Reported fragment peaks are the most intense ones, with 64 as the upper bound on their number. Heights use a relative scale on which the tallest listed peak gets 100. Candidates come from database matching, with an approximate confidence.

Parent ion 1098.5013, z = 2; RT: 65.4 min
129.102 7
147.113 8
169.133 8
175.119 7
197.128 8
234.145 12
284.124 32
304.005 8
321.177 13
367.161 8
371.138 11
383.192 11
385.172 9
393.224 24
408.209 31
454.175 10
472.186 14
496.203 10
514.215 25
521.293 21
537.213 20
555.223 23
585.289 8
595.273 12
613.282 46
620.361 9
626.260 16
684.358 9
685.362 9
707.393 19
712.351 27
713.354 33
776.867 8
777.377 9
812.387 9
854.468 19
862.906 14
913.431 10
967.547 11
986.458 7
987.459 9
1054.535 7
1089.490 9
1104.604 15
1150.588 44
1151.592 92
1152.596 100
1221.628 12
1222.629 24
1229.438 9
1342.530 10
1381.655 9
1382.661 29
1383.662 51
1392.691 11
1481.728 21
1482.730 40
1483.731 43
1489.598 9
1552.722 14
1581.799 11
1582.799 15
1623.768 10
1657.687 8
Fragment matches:
  129.102 y1-18
  147.113 y1
  234.145 y2
  321.177 y3
  371.138 b3
  408.209 y4
  454.175 b4-18
  472.186 b4
  521.293 y5
  555.223 b5-18
  620.361 y6
  626.260 b6-18
  707.393 y7
  776.867 y13^2
  812.387 y14^2
  854.468 y8
  862.906 y15^2
  913.431 y16^2
  967.547 y9
  1089.490 p-18^2
  1104.604 y10
  1229.438 b10
  1342.530 b11
  1392.691 y12
  1489.598 b12
  1552.722 y13
  1623.768 y14
  1657.687 b14-18
Suggested sequence: C(cam)N(-nh3)LTTAC(cam)C(cam)QHLFSVLSSSK - moderate, 75%
Neutral mass: 2194.988 Da

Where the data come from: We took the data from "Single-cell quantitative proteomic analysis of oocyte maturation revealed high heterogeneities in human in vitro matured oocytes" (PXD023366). organism=Homo sapiens. The sample: material: oocyte (single cell); time: germinal vesicle stage; treatment: none (immature). Proteins were subjected to digestion with trypsin. Peptides were fragmented with HCD and the spectra were recorded on Q Exactive HF.